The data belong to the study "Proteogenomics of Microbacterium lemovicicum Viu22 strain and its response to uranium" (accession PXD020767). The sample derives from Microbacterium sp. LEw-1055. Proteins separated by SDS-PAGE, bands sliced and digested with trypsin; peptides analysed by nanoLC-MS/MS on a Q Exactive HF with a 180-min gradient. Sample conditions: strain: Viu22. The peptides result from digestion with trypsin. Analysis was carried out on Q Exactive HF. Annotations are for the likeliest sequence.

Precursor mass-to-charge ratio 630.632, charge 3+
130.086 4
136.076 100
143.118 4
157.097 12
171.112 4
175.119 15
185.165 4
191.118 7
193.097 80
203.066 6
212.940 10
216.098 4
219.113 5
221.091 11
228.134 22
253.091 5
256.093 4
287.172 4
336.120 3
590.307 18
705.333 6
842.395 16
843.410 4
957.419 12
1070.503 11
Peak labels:
ion	m/z
y1 +R	175.119
y6	590.307
y7 +D	705.333
y8 +H	842.395
y9 +D	957.419
y10 +I	1070.503
b2 +GY	221.091
b3 +D	336.120
a2	193.097
internal-VA-CO	143.118
internal-GV	157.097
internal-VA	171.112
internal-DS	203.066
internal-SAG	216.098
internal-AGV	228.134
internal-DH	253.091
immonium Y	136.076
Top candidate: GYDSAGVAVIDHDGGLGMR, 90%
Modifications: none | Intensity explained: 89% | Bonds covered: 8 of 18 | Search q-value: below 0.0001